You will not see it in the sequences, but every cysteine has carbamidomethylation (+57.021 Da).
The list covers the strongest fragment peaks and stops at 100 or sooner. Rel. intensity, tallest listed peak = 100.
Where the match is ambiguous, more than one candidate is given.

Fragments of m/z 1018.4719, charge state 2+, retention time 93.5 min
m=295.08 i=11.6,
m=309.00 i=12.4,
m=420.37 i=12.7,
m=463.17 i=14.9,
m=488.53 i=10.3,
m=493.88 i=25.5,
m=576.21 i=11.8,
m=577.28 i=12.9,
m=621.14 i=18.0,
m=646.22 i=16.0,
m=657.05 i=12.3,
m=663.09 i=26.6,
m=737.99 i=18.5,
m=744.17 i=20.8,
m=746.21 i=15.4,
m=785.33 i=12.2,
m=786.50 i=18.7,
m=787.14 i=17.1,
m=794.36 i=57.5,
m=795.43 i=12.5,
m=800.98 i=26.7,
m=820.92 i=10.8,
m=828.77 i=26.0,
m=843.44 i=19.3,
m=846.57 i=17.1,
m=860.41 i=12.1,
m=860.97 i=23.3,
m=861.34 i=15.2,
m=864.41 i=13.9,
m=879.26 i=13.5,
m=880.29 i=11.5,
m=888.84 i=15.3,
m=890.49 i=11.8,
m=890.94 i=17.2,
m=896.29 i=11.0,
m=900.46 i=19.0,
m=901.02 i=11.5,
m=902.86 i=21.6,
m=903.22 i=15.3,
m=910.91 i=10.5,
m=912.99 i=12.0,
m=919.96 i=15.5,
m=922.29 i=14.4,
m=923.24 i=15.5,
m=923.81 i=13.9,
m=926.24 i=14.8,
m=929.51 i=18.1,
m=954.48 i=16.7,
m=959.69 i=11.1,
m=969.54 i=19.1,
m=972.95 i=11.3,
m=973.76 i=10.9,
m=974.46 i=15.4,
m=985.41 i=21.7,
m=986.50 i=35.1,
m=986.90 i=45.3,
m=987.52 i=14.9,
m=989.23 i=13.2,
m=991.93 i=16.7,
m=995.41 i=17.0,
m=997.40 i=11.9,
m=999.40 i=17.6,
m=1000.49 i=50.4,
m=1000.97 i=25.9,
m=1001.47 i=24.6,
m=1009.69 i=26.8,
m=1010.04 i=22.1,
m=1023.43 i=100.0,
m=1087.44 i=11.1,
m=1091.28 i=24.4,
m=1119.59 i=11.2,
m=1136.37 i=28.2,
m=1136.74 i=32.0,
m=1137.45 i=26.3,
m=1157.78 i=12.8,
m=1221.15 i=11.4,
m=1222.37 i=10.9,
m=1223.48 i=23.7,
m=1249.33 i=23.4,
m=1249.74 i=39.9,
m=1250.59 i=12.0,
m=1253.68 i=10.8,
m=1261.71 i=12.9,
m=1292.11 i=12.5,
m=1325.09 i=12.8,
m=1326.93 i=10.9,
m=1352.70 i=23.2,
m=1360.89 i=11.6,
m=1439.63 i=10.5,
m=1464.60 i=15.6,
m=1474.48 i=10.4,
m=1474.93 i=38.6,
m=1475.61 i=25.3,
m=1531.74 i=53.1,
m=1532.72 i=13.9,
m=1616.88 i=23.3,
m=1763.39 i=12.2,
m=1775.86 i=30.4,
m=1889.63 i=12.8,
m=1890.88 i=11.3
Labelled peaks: y(3) = 420.37 | y(5)-NH3 = 646.22 | y(12)++ = 737.99 | b(7) = 787.14 | y(6) = 794.36 | y(6) isotope = 795.43 | b(8) = 900.46 | y(7) = 922.29 | b(9)-H2O = 995.41 | parent-H2O++ = 1009.69 | y(8) = 1023.43 | y(9) = 1136.74 | y(10) = 1249.74 | y(10) isotope = 1250.59 | y(12) = 1474.93 | y(13) = 1531.74 | y(13) isotope = 1532.72 | b(14) = 1616.88 | y(15) = 1775.86
Peptide matches:
* LM[Oxidation]DEGPQLLTQMNECIK 99%
Modified residues: oxidation on M2 | Chemical formula: C84H142N22O30S3 | Monoisotopic mass: 2034.9424 Da | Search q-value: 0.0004 | Protein: Uncharacterized protein (AB1Y20_009044, A0AB34JZM0) | Protein positions: 511-527 | Precursor neutral mass: 2034.929 Da

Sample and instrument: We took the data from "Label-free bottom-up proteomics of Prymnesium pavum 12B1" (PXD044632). In terms of species, the sample is from Prymnesium parvum. Experimental condition: strain: 12B1; material: lyophilized cell pellet; extract: tryptic peptides (urea/SDS lysate). The digestion used trypsin. Precursors were fragmented using CID; instrument: Orbitrap Fusion. Fragment tolerance: 0.5 m/z.